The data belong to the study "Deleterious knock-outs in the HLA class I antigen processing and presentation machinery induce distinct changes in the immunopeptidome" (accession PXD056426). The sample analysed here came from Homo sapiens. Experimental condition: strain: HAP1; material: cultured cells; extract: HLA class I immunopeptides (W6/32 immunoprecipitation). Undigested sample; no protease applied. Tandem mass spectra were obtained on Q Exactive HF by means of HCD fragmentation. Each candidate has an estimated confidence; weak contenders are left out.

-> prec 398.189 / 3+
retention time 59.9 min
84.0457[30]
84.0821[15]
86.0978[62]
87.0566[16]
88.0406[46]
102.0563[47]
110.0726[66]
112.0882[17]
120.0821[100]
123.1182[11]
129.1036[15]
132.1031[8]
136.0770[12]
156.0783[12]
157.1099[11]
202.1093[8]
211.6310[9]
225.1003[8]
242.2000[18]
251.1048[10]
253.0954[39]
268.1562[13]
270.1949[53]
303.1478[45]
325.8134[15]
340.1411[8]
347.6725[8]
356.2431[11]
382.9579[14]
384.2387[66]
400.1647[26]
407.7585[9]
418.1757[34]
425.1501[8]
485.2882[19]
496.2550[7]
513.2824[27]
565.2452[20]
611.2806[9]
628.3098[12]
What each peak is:
303.1478: y2 +HF
418.1757: y3 +D
565.2452: y4 +F
270.1949: b2 +RL
384.2387: b3 +N
513.2824: b4 +E
628.3098: b5 +D
400.1647: y3-H2O
496.2550: b4-NH3
611.2806: b5-NH3
242.2000: a2
356.2431: a3
485.2882: a4
225.1003: internal DH-CO
253.0954: internal DH
84.0457: E-H2O immonium
86.0978: L/I immonium
87.0566: N immonium
88.0406: D immonium
102.0563: E immonium
110.0726: H immonium
112.0882: R-NH3 immonium
120.0821: F immonium
Peptide candidates: {"RLNEDFDHF": "99%"}
Calculated mass: 1191.5309 Da
Intensity explained: 81%
Backbone bonds with an ion: 6 of 8
Neutral mass: 1191.545 Da
Residues whose order the peaks leave open: R1-L2, H8-F9